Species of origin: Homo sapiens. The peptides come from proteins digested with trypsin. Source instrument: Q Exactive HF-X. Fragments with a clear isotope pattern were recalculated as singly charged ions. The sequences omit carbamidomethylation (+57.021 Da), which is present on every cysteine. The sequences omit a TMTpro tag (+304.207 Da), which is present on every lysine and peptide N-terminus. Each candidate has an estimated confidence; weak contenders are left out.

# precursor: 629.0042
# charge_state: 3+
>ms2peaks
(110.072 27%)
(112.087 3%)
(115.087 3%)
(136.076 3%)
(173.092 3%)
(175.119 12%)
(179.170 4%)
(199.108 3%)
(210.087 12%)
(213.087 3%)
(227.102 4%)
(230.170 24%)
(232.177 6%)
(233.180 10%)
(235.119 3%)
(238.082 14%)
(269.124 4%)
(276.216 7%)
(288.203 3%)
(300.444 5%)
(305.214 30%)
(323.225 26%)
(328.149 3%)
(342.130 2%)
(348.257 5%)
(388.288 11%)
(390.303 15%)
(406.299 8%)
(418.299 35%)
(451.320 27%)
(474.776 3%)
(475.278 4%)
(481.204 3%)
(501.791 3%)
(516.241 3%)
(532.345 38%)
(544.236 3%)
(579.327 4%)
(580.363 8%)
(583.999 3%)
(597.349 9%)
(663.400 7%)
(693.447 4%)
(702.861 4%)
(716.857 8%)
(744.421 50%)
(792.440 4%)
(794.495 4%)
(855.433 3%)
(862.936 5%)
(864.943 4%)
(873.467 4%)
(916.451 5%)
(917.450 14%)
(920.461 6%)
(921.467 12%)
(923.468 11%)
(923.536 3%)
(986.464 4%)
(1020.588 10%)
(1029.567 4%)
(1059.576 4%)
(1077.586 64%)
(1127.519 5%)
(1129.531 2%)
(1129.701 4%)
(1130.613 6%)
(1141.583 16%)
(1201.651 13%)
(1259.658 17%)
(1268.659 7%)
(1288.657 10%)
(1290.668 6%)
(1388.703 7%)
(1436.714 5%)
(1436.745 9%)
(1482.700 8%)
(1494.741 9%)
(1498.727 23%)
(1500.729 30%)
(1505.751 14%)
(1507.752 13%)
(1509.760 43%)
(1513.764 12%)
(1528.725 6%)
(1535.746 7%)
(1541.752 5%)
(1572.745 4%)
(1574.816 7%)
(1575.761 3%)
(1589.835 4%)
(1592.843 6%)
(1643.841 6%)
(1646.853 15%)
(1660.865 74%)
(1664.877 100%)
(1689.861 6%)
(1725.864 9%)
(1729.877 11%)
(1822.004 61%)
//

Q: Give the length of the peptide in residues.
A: 10 residues.

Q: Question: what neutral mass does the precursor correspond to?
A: 1883.991 Da, where the mass equals 3 times (m/z − 1.00728).

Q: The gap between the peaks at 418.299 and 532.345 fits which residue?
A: The peaks are 114.046 apart, matching asparagine (N) with residue mass 114.043.

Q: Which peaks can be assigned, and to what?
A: imm. R-NH3 at 112.09, intact tag at 305.21, a1 at 390.30, b1 at 418.30, y1 at 451.32, b2 at 532.35, y3-CH4SO at 663.40, b4 at 744.42, y4-CH4SO at 792.44, b5 at 873.47, b6 at 1029.57, y6-CH4SO at 1077.59, y6 at 1141.58

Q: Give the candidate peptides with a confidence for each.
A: INPDEREEM[Oxidation]K
P(correct): 98%